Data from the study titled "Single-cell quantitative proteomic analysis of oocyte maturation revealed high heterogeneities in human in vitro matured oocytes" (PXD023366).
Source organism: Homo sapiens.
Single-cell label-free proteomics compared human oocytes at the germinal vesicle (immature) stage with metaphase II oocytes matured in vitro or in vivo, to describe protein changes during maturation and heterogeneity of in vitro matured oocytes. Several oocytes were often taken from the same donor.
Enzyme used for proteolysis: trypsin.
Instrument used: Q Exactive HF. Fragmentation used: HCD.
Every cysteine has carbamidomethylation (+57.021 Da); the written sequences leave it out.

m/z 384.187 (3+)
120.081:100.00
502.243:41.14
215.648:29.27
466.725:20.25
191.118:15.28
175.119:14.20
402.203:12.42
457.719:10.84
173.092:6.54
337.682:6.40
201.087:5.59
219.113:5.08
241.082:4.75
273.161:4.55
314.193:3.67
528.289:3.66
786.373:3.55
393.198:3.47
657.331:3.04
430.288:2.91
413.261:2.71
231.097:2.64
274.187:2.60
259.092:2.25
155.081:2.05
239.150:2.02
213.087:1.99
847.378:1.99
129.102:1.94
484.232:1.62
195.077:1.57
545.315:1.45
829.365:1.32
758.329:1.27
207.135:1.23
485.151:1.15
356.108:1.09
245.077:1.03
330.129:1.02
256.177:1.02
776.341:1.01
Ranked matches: {"FAEEEDVRR": "99%"}
Chemical formula: C48H75N15O18
Monoisotopic mass: 1149.5415 Da
Matched intensity: 93%
Backbone bonds with an ion: 7 of 8
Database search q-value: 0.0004
Source protein: NACHT, LRR and PYD domains-containing protein 5 (NLRP5, P59047)
Species: Homo sapiens
Neutral mass: 1149.539 Da
Residues the ladder does not order: V7-R8
Peak labels: {"120.081": "imm(F)", "502.243": "y8²⁺", "215.648": "y3²⁺", "466.725": "y7²⁺", "191.118": "a2", "175.119": "y1", "402.203": "y6²⁺", "457.719": "y7-H2O²⁺", "173.092": "internal-AE-CO", "337.682": "y5²⁺", "201.087": "internal-AE", "219.113": "b2", "241.082": "internal-EE-H2O", "273.161": "y4²⁺", "314.193": "y2-NH3", "528.289": "y4-NH3", "786.373": "y6-NH3", "393.198": "y6-H2O²⁺", "657.331": "y5-NH3", "430.288": "y3", "413.261": "y3-NH3", "231.097": "internal-EE-CO", "259.092": "internal-EE", "545.315": "y4", "207.135": "y3-NH3²⁺", "245.077": "internal-ED", "330.129": "internal-AEE", "256.177": "internal-VR"}